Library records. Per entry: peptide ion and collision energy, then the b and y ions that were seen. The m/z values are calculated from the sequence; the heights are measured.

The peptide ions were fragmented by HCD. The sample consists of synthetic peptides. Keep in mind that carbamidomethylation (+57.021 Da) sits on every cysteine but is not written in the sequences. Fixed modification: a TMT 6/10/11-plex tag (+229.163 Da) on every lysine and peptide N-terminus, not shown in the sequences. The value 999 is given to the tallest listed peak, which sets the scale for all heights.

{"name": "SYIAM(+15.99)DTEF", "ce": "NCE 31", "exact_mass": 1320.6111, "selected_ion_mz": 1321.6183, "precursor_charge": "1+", "mz": [317.202, 480.266, 593.350, 664.387, 811.422, 926.449, 1027.497, 1156.539], "y": [270, 869, 999, 889, 80, 200, 60, 80], "ion": ["b(1)+", "b(2)+", "b(3)+", "b(4)+", "b(5)+", "b(6)+", "b(7)+", "b(8)+"]}

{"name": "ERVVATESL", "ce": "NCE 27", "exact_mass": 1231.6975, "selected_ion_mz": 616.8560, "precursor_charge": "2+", "mz": [132.102, 219.134, 348.177, 357.229, 359.213, 392.748, 443.271, 449.224, 507.793, 520.261, 551.309, 614.382, 713.451, 784.488, 874.499, 885.536, 1014.578, 1101.610], "y": [100, 410, 50, 120, 50, 80, 80, 40, 969, 40, 999, 20, 50, 80, 30, 70, 180, 50], "ion": ["y(1)+", "y(2)+", "y(3)+", "b(4)++", "b(1)+", "b(5)++", "b(6)++", "y(4)+", "b(7)++", "y(5)+", "b(8)++", "b(3)+", "b(4)+", "b(5)+", "y(8)+", "b(6)+", "b(7)+", "b(8)+"]}

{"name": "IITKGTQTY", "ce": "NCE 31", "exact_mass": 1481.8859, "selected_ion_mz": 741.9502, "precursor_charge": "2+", "mz": [182.081, 283.129, 343.254, 456.338, 457.826, 486.336, 536.860, 557.386, 600.889, 651.413, 914.644, 926.514, 971.665, 1027.562, 1072.713, 1140.646, 1200.772], "y": [40, 80, 849, 460, 300, 100, 400, 230, 999, 769, 60, 320, 80, 699, 100, 949, 60], "ion": ["y(1)+", "y(2)+", "b(1)+", "b(2)+", "b(4)++", "b(5)++", "b(6)++", "b(3)+", "b(7)++", "b(8)++", "b(4)+", "y(6)+", "b(5)+", "y(7)+", "b(6)+", "y(8)+", "b(7)+"]}

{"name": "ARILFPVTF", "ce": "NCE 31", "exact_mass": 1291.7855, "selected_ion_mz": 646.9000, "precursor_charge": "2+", "mz": [166.086, 267.134, 301.207, 342.242, 415.776, 457.308, 463.255, 464.303, 513.837, 564.361, 570.393, 610.324, 683.477, 830.545, 927.598, 992.593, 1026.666, 1127.714], "y": [160, 579, 20, 30, 270, 40, 170, 879, 999, 829, 20, 50, 130, 500, 30, 20, 529, 70], "ion": ["y(1)+", "y(2)+", "b(1)+", "b(4)++", "b(5)++", "b(2)+", "y(4)+", "b(6)++", "b(7)++", "b(8)++", "b(3)+", "y(5)+", "b(4)+", "b(5)+", "b(6)+", "y(8)+", "b(7)+", "b(8)+"]}

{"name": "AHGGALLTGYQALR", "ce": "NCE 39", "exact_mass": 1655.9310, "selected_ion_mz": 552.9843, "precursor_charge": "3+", "mz": [175.119, 219.637, 248.147, 276.658, 288.203, 301.207, 312.177, 359.240, 368.719, 438.266, 487.299, 495.288, 552.309, 553.322, 623.346, 650.362, 707.383, 736.430, 808.431, 849.514, 921.515, 1034.599], "y": [150, 90, 150, 809, 30, 50, 999, 70, 180, 80, 80, 50, 170, 100, 569, 100, 360, 200, 509, 20, 200, 20], "ion": ["y(1)+", "b(2)++", "b(3)++", "b(4)++", "y(2)+", "b(1)+", "b(5)++", "y(3)+", "b(6)++", "b(2)+", "y(4)+", "b(3)+", "b(4)+", "y(10)++", "b(5)+", "y(5)+", "y(6)+", "b(6)+", "y(7)+", "b(7)+", "y(8)+", "y(9)+"]}

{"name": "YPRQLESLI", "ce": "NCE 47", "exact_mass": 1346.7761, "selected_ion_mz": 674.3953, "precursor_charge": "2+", "mz": [132.102, 245.186, 332.218, 387.727, 393.234, 444.269, 461.261, 478.282, 508.790, 552.306, 646.387, 702.403, 774.446, 955.557, 1016.573], "y": [130, 60, 70, 80, 999, 60, 40, 190, 170, 50, 180, 30, 30, 110, 50], "ion": ["y(1)+", "y(2)+", "y(3)+", "b(4)++", "b(1)+", "b(5)++", "y(4)+", "y(8)++", "b(6)++", "b(7)++", "b(3)+", "y(6)+", "b(4)+", "y(8)+", "b(6)+"]}